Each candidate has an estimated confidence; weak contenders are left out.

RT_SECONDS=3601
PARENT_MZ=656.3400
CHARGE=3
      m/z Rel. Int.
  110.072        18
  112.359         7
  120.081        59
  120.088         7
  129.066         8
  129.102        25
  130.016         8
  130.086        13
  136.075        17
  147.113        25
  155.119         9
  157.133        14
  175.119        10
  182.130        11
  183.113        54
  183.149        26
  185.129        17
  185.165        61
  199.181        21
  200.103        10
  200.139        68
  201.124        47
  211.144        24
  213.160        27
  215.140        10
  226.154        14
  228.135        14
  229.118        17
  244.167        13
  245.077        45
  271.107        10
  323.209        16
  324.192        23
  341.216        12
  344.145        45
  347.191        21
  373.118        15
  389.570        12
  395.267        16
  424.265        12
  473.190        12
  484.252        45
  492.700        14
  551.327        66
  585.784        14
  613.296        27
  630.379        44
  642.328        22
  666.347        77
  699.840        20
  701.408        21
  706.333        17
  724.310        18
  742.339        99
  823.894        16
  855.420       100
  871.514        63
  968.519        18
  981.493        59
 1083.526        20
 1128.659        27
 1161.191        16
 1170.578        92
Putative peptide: QVLVEDISDILEEHAEK, probability 0.99
Mods: none; Chemical formula: C85H139N21O32; Cleavages seen: 13 of 16; Protein: Rho guanine nucleotide exchange factor 16 (ARHGEF16, Q5VV41); Observed mass: 1965.998 Da
Peak annotations: 147.11 -> y1+ +K, 347.19 -> y3+ +AE, 484.25 -> y4+ +H, 613.30 -> y5+ +E, 742.34 -> y6+ +E, 855.42 -> y7+ +L, 968.52 -> y8+ +I, 1083.53 -> y9+ +D, 1170.58 -> y10+ +S, 585.78 -> y10++, 642.33 -> y11++ +I, 699.84 -> y12++ +D, 228.14 -> b2+ +QV, 341.22 -> b3+ +L, 129.10 -> y1-H2O+, 130.09 -> y1-NH3+, 323.21 -> b3-H2O+, 324.19 -> b3-NH3+, 551.33 -> b5-H2O+, 666.35 -> b6-H2O+, 981.49 -> b9-H2O+, 200.14 -> a2+, 183.11 -> internal IS-H2O, 185.17 -> internal VL-CO, 201.12 -> internal IS, 213.16 -> internal VL, 229.12 -> internal VE, 245.08 -> internal ED, 344.15 -> internal VED, 110.07 -> immonium H

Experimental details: Biological source: Homo sapiens. Fragmented using HCD.